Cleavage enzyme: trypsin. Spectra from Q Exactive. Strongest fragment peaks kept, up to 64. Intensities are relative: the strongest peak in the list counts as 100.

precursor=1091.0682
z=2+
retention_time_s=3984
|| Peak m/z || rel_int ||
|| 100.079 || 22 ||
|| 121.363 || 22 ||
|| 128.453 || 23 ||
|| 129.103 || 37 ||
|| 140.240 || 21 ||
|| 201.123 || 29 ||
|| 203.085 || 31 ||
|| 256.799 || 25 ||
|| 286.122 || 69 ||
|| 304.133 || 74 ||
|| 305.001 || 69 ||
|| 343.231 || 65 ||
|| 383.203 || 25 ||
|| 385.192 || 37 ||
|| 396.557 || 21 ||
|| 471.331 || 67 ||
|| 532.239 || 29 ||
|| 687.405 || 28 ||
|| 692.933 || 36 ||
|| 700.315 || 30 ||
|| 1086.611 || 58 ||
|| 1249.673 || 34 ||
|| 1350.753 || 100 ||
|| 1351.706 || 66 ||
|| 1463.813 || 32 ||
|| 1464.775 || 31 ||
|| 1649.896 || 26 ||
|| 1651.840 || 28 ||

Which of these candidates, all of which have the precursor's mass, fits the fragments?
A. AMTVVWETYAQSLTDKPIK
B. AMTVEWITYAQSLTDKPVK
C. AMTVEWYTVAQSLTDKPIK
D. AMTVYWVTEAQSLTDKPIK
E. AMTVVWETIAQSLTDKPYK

AMTVEWITYAQSLTDKPVK, labeled B.

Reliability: almost certain, 99%
Identified fragments: 343.231 y3, 471.331 y4, 687.405 y6, 1086.611 y10, 1249.673 y11, 1350.753 y12, 1463.813 y13, 1649.896 y14, 203.085 b2, 304.133 b3, 532.239 b5, 129.103 y1-H2O, 286.122 b3-H2O, 385.192 b4-H2O, 700.315 b6-H2O, 201.123 int TV